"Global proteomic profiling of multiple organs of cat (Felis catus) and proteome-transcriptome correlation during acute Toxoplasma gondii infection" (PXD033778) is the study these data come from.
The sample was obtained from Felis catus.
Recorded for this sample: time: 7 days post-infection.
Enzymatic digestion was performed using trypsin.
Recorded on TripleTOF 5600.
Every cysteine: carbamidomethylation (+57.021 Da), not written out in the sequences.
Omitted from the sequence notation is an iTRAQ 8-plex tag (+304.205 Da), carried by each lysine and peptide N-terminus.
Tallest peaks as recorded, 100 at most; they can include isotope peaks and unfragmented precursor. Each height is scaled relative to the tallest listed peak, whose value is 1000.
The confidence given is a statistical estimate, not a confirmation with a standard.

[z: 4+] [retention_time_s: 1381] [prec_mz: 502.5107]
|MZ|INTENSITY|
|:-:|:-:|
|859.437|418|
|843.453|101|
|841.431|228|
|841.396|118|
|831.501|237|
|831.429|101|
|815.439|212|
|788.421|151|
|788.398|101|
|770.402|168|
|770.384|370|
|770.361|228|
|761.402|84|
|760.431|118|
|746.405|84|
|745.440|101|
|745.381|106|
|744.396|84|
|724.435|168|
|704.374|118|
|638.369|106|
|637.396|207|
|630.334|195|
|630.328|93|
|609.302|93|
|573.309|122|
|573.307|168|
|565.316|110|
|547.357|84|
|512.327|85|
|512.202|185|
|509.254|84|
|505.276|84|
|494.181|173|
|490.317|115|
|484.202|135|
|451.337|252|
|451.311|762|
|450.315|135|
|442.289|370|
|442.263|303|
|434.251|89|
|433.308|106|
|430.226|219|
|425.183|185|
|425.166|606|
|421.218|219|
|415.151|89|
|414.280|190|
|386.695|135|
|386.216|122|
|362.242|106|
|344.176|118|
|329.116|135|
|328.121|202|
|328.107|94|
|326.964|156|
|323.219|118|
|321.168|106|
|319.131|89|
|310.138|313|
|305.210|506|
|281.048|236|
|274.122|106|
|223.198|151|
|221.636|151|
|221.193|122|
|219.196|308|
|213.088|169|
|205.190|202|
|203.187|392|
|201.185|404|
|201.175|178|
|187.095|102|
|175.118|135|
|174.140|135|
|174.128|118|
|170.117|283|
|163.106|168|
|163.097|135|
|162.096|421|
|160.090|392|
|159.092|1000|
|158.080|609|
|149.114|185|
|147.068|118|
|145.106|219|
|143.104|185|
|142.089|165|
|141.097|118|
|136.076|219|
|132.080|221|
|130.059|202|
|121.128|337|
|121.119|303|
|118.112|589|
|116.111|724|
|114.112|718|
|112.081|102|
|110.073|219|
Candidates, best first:
  HMGGTAPPDDSWK: 99%
Chemical formula: C74[13C]14H135N23[15N]2O26S | Calculated mass: 2006.0141 Da | Precursor error: -0.2 ppm | Share of listed intensity explained: 41% | Cleavages seen: 9 of 12 | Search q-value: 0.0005 | Neutral mass: 2006.014 Da | Order taken from the database: P7-D10
Annotated peaks:
  110.07 H immonium
  114.11 tag reporter
  116.11 tag reporter
  118.11 tag reporter
  121.12 tag reporter
  159.09 W immonium
  221.64 b1 2+
  305.21 intact tag
  310.14 int PPD
  344.18 b4 2+
  414.28 a1
  421.22 b6-H2O 2+
  425.17 int PPDD
  430.23 b6 2+
  433.31 y1-H2O
  442.26 b1
  451.31 y1
  573.31 b2
  630.33 b3
  637.40 y2
  724.44 y3
  770.38 b5-H2O
  788.40 b5
  841.43 b6-H2O
  859.44 b6